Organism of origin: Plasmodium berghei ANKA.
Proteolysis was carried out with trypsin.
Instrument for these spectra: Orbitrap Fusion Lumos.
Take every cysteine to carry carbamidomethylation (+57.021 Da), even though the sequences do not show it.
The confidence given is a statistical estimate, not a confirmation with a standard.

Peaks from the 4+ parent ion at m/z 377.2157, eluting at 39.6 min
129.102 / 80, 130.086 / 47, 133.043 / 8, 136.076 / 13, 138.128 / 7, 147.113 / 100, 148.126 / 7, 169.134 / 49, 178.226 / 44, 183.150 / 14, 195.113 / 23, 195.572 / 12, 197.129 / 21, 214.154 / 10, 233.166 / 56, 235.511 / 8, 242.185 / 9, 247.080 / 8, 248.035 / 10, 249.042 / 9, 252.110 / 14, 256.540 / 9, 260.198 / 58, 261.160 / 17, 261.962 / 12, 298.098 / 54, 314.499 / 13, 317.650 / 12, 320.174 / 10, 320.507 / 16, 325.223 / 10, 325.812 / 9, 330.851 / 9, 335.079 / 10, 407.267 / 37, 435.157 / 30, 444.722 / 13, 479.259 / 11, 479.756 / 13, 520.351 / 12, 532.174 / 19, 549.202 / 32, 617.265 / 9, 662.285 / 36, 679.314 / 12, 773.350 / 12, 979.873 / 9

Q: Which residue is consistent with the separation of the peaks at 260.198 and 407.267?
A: Here the gap is 147.069, a match for phenylalanine (F) with its residue mass of 147.068.

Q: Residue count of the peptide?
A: Residues: 12.

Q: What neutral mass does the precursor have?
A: 1504.834 Da, i.e. (m/z − 1.00728) × 4.

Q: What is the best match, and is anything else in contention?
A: CHHNIKPVIFIK
P(correct): 99%
Other candidates: none

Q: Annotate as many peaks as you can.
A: 129.102 = y1-H2O, 130.086 = y1-NH3, 133.043 = a1, 147.113 = y1, 169.134 = internal-PV-CO, 197.129 = internal-PV, 233.166 = internal-IF-CO, 242.185 = y2-H2O, 252.110 = internal-HN, 260.198 = y2, 261.160 = internal-IF, 298.098 = b2, 325.223 = internal-KPV, 407.267 = y3, 435.157 = b3, 520.351 = y4, 532.174 = b4-NH3, 549.202 = b4, 662.285 = b5, 773.350 = b6-NH3

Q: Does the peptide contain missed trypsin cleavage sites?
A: Missed cleavages: none.

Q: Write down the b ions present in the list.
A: b2, b3, b4 and b5.